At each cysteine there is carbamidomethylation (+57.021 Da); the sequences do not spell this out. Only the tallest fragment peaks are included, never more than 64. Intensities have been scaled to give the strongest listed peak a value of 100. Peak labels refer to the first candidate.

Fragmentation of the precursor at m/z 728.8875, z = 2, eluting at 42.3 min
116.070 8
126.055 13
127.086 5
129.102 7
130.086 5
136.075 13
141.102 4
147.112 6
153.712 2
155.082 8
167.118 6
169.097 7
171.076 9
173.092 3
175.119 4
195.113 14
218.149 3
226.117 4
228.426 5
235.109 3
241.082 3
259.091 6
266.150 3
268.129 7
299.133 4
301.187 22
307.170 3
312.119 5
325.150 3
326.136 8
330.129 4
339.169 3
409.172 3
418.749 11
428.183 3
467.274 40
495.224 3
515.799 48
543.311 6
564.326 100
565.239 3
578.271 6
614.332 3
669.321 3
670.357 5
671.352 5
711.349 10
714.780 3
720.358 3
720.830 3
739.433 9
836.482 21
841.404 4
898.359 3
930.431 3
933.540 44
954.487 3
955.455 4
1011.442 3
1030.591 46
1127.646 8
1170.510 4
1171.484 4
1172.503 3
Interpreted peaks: 147.112 [y1], 218.149 [y2], 543.311 [y5], 739.433 [y7], 836.482 [y8], 418.749 [y8++], 933.540 [y9], 467.274 [y9++], 1030.591 [y10], 515.799 [y10++], 1127.646 [y11], 564.326 [y11++], 259.091 [b2], 330.129 [b3], 129.102 [y1-H2O], 130.086 [y1-NH3], 241.082 [b2-H2O], 312.119 [b3-H2O], 409.172 [b4-H2O], 141.102 [internal-AP-CO], 167.118 [internal-PP-CO], 169.097 [internal-AP], 195.113 [internal-PP], 266.150 [internal-APP]
Suggested sequence: EEAPPPPPVPEVAK
Assignment confidence: 99%
Competing matches: none in contention
Chemical formula: C67H105N15O21
Monoisotopic mass: 1455.7609 Da
Error: -0.3 ppm
Matched intensity: 66%
Bonds covered: 9 of 13
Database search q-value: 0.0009

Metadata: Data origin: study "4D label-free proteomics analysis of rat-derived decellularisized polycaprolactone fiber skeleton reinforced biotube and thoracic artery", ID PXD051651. In terms of species, the sample is from Rattus norvegicus. Conditions of this sample: material: decellularized polycaprolactone fiber reinforced biotube. Digested with trypsin. The measurements used Orbitrap Fusion as the mass spectrometer and HCD for fragmentation.